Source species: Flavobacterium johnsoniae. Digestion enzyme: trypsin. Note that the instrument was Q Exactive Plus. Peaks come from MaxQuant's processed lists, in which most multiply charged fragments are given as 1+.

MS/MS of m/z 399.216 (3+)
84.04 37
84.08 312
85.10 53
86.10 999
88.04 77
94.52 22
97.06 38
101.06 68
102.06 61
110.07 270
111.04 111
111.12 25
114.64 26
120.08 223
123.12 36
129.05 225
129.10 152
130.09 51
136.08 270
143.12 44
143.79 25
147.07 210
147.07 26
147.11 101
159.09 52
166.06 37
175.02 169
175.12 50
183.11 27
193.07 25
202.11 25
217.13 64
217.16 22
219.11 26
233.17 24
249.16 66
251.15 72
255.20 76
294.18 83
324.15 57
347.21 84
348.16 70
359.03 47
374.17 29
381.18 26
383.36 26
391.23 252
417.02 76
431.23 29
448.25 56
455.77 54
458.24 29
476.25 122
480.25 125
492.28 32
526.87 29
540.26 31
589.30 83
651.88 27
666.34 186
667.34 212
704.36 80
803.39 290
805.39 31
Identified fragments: 147.11 is y1, 294.18 is y2, 391.23 is y3, 492.28 is y4, 347.21 is b3, 476.25 is b4, 704.36 is b6, 129.10 is y1-H2O, 130.09 is y1-NH3, 589.30 is y5-H2O, 183.11 is b2-NH3, 458.24 is b4-H2O, 448.25 is a4, 348.16 is internal-AFE, 84.04 is immonium E-H2O, 84.08 is immonium K-NH3, 86.10 is immonium L/I, 88.04 is immonium D, 102.06 is immonium E, 120.08 is immonium F
Top candidate: KAFELDTPFK [almost certain]
Matched intensity: 46% | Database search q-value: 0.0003 | Source protein: Beta-glucosidase (SAMN05444388_104193, A0A1M5MJ24) | Protein positions: 801-810 | Species: Flavobacterium johnsoniae | Observed mass: 1194.626 Da | Order taken from the database: K1-F3, L5-D6